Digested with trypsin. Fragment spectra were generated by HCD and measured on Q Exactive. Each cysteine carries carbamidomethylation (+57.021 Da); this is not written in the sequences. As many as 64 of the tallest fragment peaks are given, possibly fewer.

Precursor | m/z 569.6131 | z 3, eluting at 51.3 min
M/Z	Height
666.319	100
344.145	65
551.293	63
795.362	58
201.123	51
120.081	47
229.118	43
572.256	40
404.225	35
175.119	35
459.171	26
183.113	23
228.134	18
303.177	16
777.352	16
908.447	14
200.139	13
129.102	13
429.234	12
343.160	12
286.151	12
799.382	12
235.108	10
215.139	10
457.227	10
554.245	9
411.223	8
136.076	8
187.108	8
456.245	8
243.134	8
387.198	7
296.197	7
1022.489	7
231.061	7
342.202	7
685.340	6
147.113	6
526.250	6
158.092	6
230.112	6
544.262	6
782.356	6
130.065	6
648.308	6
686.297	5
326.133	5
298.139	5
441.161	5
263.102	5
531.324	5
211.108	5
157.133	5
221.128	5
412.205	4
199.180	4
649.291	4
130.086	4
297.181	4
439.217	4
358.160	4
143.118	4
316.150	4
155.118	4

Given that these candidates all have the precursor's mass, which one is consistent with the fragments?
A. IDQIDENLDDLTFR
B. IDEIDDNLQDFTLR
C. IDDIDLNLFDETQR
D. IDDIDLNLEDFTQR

D, i.e. IDDIDLNLEDFTQR.

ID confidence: 0.99
Matched peaks: 120.081 = imm(F), 158.092 = y1-NH3, 175.119 = y1, 200.139 = int LN-CO, 201.123 = a2, 211.108 = b2-H2O, 215.139 = int LE-CO, 228.134 = int LN, 229.118 = b2, 230.112 = int TQ, 231.061 = int DD, 235.108 = int DF-CO, 243.134 = int LE, 263.102 = int DF, 286.151 = y2-NH3, 303.177 = y2, 316.150 = a3, 326.133 = b3-H2O, 342.202 = int IDL, 343.160 = int DLN, 344.145 = b3, 358.160 = int LED, 387.198 = y3-NH3, 404.225 = y3, 429.234 = a4, 439.217 = b4-H2O, 456.245 = int IDLN, 457.227 = b4, 459.171 = int DDID, 544.262 = a5, 551.293 = y4, 554.245 = b5-H2O, 572.256 = b5, 648.308 = y5-H2O, 649.291 = y5-NH3, 666.319 = y5, 685.340 = b6, 777.352 = y6-H2O, 782.356 = b7-NH3, 795.362 = y6, 799.382 = b7, 908.447 = y7, 1022.489 = y8